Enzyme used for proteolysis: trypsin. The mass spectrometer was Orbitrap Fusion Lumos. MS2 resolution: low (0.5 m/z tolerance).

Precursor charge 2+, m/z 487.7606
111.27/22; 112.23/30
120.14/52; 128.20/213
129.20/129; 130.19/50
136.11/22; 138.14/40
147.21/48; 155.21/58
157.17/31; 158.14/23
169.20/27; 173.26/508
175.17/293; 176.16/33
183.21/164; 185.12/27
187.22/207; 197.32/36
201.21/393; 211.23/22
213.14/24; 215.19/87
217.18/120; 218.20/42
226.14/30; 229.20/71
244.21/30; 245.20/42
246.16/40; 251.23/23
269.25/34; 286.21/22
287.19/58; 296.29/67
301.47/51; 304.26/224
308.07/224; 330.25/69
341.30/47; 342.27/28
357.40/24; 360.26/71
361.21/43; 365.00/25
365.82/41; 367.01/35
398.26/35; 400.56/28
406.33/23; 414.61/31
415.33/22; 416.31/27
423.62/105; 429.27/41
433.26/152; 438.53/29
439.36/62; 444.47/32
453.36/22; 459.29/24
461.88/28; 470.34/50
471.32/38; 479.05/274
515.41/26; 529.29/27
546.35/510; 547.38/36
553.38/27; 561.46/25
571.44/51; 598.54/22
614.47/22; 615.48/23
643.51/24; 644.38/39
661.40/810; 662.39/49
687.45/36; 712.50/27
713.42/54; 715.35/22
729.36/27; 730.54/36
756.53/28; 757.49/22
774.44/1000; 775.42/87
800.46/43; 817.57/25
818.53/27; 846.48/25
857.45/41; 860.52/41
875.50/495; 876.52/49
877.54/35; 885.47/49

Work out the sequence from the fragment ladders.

Precursor neutral mass is 973.507 Da (m/z 487.7606, charge state 2+).

y series, C-terminal end first, starting from the mass of water plus a proton (19.018):
y1 175.17: +156.15 = R
y2 304.26: +129.09 = E
y3 433.26: +129.00 = E
y4 546.35: +113.09 = L/I
y5 661.40: +115.05 = D
y6 774.44: +113.04 = L/I
y7 875.50: +101.06 = T
Between the last y ion and the whole peptide (MH+): 99.01 = V

b series from the N-terminal end, starting value H+ (1.007):
b2 201.21: +200.20 = possibly A + E, or L/I + S, or T + V (order not shown)
b4 429.27: +228.06 = possibly D + L/I, or E + V, or M + P, or N + N (order not shown)
b? 800.46: +371.19 = an unresolved gap
Subtract the last b ion from the whole peptide (MH+, less water): 156.04 = R

Matched peptide: VTLDIEER. Calculated mass: 973.508 Da. Caveat: nothing in these steps tells L from I.

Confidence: firm
Fragment assignments: 157.17 [y1-18] | 173.26 [a2] | 175.17 [y1] | 183.21 [b2-18] | 201.21 [b2] | 287.19 [y2-17] | 296.29 [b3-18] | 304.26 [y2] | 429.27 [b4] | 433.26 [y3] | 479.05 [precursor-18(2+)] | 529.29 [y4-17] | 546.35 [y4] | 547.38 [y4 isotope] | 644.38 [y5-17] | 661.40 [y5] | 662.39 [y5 isotope] | 774.44 [y6] | 775.42 [y6 isotope] | 800.46 [b7] | 857.45 [y7-18] | 875.50 [y7] | 876.52 [y7 isotope]